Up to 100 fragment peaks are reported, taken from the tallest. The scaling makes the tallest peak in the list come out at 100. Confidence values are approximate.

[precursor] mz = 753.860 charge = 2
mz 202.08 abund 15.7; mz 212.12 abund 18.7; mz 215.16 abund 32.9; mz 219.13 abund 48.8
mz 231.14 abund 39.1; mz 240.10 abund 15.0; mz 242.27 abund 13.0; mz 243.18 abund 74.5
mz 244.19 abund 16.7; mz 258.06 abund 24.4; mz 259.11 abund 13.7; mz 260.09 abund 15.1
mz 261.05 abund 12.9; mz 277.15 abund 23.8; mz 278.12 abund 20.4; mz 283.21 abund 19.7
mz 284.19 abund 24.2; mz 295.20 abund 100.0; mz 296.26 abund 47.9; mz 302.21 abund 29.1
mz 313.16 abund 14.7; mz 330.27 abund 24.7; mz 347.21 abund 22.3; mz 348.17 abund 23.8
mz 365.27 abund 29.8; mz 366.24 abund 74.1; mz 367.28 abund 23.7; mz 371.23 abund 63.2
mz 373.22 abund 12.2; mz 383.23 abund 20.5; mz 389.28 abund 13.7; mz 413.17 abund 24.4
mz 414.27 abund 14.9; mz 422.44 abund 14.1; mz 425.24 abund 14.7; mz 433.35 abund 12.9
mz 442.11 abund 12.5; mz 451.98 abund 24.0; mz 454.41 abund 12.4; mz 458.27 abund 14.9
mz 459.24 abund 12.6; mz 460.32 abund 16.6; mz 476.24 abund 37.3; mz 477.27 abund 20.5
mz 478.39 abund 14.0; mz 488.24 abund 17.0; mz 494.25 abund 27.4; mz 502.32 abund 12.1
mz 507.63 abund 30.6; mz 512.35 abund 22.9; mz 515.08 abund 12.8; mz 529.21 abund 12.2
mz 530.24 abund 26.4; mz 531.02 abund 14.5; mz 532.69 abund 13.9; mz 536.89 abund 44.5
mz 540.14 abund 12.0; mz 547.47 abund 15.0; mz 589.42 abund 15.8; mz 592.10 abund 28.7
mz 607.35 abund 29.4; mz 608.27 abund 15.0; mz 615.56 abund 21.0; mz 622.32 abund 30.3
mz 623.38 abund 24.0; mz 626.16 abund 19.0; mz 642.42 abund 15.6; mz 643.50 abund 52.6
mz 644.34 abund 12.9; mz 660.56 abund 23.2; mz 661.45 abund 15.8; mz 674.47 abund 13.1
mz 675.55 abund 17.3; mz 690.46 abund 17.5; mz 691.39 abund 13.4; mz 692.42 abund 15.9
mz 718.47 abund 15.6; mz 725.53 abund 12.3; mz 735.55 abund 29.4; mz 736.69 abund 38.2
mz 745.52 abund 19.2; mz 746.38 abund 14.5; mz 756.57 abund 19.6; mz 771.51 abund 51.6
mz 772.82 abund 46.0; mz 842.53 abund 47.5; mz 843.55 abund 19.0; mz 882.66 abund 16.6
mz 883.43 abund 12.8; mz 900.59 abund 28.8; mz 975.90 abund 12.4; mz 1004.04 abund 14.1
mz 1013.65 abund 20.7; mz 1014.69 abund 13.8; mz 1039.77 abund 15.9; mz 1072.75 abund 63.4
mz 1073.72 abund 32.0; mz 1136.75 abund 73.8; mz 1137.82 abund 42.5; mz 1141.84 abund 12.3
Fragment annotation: {"295.20": "y2", "366.24": "y3", "494.25": "y4", "607.35": "y5", "1136.75": "y10", "243.18": "b2", "371.23": "b3", "900.59": "b8", "1013.65": "b9", "277.15": "y2-H2O", "348.17": "y3-H2O", "215.16": "a2", "367.28": "y3 isotope", "608.27": "y5 isotope", "1014.69": "b9 isotope", "1137.82": "y10 isotope"}
Top candidate: IEQPPTSFLQAM(+15.99)E
Estimated confidence: 99%
Modifications: oxidation on M12
Elemental formula: C66H103N15O23S
Cleavages seen: 6 of 12
Specificity: one end was not made by the enzyme
Residues the ladder does not order: I1-E2, P4-F8, M12-E13

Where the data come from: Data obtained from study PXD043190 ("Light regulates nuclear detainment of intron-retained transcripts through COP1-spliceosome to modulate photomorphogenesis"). organism=Arabidopsis thaliana. Sample details: genotype: DCS4 overexpression (Flag tag); treatment: immunoprecipitation bait DCS4 (Flag tag). Protease for the digest: trypsin. Mass spectrometer: Orbitrap Fusion. Fragmentation method: HCD. The fragment scans are low resolution (about ±0.5 m/z).